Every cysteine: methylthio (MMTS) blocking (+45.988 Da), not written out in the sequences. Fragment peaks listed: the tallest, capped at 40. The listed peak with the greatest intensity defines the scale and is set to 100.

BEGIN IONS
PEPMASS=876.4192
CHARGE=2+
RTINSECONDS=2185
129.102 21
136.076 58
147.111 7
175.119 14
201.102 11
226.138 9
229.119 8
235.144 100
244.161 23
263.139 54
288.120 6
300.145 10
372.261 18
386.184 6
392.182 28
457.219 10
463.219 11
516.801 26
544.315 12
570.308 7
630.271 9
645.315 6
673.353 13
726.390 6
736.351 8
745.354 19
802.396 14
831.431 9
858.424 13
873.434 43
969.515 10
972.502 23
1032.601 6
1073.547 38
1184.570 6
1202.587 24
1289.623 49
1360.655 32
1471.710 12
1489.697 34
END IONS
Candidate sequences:
1. YVEASETVAEEGDKPK (high)
Modifications: none | Monoisotopic mass: 1750.8261 Da | Precursor error: -1.3 ppm | Share of listed intensity explained: 78% | Protein: Peptidyl-prolyl cis-trans isomerase D (PPID, E1BXG9) | Location: 252-267 | Taxon: Gallus gallus | Observed mass: 1750.824 Da | Residues the ladder does not order: Y1-V2, G12-D13, K14-P15
Ion assignments:
129.102	y1-H2O
136.076	imm. Y
147.111	y1
229.119	int(VE)
235.144	a2
263.139	b2
288.120	int(EAS)
372.261	y3
392.182	b3
463.219	b4
544.315	y5
645.315	y12++
673.353	y6
736.351	y14-H2O++
745.354	y14++
802.396	y7
873.434	y8
972.502	y9
1073.547	y10
1184.570	y11-H2O
1202.587	y11
1289.623	y12
1360.655	y13
1489.697	y14

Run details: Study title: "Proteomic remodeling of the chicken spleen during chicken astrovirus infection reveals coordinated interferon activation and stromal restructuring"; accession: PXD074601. The sample analysed here came from Gallus gallus. The sample: strain: specific-pathogen-free White Leghorn; material: spleen; time: 4 days post-infection. Peptides were generated by digestion with trypsin. Mass spectrometer: Q Exactive.